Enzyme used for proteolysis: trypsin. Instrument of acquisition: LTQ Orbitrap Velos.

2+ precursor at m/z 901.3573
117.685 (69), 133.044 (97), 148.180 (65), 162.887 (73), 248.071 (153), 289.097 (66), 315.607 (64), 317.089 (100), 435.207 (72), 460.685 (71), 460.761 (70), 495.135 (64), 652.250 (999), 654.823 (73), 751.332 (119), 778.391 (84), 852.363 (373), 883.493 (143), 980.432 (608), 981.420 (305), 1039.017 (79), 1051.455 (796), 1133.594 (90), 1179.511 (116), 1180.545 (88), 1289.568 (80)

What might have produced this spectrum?
C[Carbamidomethyl]SSC[Carbamidomethyl]QQAGATVGC[Carbamidomethyl]C[Carbamidomethyl]QK, probability 0.99

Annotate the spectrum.
133.044 a1, 248.071 b2, 289.097 internal-C[Carbamidomethyl]Q, 317.089 b3-H2O, 435.207 y3, 495.135 b4, 652.250 y5, 751.332 y6, 852.363 y7, 980.432 y9, 1051.455 y10, 1179.511 y11, 1289.568 y12-H2O

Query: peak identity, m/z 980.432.
m/z 980.432 is identified as y9, representing the last 9 residues (GATVGCCQK), charge 1+.

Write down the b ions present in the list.
b2 and b4.

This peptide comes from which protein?
Retinoic acid induced 1 (RAI1, A0A8V0Z1R8), residues 1843 to 1858.

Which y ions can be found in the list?
y3, y5, y6, y7, y9, y10 and y11.